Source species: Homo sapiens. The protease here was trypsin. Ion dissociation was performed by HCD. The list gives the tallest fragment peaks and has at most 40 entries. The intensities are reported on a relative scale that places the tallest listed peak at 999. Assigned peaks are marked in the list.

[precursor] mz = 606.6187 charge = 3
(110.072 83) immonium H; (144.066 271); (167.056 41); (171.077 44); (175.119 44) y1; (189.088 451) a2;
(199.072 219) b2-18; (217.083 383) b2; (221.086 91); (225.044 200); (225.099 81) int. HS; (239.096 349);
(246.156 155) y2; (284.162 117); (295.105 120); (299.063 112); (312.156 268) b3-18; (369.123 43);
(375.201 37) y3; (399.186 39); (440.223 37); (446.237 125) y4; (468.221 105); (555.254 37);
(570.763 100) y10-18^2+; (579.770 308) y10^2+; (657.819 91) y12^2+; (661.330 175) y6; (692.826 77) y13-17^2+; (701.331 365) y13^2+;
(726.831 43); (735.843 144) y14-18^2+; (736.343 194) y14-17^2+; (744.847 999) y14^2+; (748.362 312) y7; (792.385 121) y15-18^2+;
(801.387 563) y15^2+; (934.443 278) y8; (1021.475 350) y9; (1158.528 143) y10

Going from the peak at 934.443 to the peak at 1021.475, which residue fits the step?
The gap amounts to 87.032; the matching residue is serine (S) at residue mass 87.032.

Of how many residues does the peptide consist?
17 amino acid residues.

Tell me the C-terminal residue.
It is arginine (R).

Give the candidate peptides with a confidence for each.
DTLSSGVHSWSSQAEAR, confident